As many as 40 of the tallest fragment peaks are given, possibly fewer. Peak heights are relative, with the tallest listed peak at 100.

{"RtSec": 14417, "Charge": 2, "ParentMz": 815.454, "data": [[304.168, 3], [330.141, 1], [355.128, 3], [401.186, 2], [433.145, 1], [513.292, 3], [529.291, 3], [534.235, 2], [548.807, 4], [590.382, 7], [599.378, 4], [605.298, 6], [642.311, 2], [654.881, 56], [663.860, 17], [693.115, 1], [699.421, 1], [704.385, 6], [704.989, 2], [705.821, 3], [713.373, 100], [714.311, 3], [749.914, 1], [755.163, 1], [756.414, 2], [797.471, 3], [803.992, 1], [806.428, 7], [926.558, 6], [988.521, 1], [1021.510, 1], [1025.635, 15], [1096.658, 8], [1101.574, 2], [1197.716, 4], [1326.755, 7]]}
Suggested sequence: [TMT6plex]-EAVLNGLVATEVW
Certainty: 99%
Molecular formula: C72[13C]4H121N16[15N]O22
Theoretical neutral mass: 1628.8977 Da
Matched intensity: 17%
Bonds covered: 6 of 12
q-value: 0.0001
Measured neutral mass: 1628.893 Da
Termini: one end was not made by the enzyme
Interpreted peaks: b8 at 1025.64; b9 at 1096.66; b11 at 1326.76; b7 at 926.56; y5 at 605.30; b10 at 1197.72; y2 at 304.17; y9 at 988.52

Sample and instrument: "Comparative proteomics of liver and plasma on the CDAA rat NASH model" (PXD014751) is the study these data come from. Species sampled: Rattus norvegicus. Recorded for this sample: strain: Han Wistar (RjHan:WI); time: 12 weeks on diet; diet: CDAA and CSAA animals mixed in one TMT plex. Cleaved with trypsin. MS/MS on Orbitrap Fusion Lumos, fragmentation by CID.